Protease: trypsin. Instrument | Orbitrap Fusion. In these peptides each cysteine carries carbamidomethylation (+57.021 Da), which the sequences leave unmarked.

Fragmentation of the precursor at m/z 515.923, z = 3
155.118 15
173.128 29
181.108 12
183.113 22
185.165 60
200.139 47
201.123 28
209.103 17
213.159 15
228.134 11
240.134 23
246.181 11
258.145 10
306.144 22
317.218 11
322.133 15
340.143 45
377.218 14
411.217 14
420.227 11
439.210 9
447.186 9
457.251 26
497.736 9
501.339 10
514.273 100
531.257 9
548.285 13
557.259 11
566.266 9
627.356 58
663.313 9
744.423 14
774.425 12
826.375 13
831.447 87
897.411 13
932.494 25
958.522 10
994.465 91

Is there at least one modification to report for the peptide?
No, nothing to report.

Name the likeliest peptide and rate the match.
IVMAHPAYDQCIK [very high, 99%]

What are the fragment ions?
{"185.165": "a(2)", "213.159": "b(2)", "340.143": "int(MAH)", "420.227": "y(3)", "439.210": "int(VMAH)", "447.186": "int(PAYD)", "497.736": "y(8) 2+", "531.257": "y(4)-NH3", "548.285": "y(4)", "557.259": "y(9)-H2O 2+", "566.266": "y(9) 2+", "663.313": "y(5)", "826.375": "y(6)", "897.411": "y(7)", "994.465": "y(8)"}

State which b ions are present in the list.
b2.

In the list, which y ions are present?
y3, y4, y5, y6, y7, y8 and y9.

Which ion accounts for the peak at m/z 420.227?
The signal at m/z 420.227 is annotated y(3): the last 3 residues (CIK), charge 1+.

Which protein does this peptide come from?
Glycine--tRNA ligase alpha subunit (glyQ, Q5LTQ8, Ruegeria pomeroyi), residues 251 to 263.